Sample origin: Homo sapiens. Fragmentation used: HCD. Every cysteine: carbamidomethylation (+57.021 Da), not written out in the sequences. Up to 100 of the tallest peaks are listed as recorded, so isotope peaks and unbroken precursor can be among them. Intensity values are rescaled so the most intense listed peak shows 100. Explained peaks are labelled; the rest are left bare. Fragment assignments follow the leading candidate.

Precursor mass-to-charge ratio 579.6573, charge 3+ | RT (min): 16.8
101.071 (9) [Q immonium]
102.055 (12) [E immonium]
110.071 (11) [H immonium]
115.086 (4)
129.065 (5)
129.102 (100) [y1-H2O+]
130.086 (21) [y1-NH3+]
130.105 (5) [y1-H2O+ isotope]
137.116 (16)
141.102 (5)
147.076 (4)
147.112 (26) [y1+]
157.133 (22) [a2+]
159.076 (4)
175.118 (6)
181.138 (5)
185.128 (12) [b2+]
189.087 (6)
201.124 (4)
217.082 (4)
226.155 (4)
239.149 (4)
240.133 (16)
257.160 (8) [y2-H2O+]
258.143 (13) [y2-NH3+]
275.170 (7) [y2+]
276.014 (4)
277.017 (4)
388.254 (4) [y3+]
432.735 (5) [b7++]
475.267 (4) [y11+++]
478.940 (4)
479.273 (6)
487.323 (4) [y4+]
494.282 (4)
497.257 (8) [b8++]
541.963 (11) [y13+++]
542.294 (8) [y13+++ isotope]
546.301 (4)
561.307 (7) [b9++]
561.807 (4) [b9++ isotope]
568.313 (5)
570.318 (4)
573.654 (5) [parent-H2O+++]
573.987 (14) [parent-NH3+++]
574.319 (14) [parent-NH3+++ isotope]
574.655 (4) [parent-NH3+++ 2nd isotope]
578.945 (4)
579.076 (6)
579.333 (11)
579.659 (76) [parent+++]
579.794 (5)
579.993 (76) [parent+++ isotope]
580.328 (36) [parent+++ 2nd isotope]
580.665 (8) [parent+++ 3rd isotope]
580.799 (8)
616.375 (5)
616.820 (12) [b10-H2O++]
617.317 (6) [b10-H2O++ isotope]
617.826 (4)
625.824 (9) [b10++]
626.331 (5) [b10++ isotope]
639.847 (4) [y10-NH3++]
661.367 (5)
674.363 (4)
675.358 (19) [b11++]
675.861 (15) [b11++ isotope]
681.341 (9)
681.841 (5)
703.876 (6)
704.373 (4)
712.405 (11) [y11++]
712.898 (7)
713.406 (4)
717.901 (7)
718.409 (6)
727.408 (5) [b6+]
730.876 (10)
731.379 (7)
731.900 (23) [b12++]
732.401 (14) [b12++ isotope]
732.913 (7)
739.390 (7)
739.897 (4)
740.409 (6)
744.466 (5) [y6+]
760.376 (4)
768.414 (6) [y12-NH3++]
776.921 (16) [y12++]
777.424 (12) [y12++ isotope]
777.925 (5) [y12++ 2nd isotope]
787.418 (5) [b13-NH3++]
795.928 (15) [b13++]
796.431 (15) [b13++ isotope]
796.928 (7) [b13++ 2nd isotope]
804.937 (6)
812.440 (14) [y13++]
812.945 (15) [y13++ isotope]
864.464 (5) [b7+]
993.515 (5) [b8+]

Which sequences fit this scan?
LAEKREHEKEVLQK
Match confidence: 0.99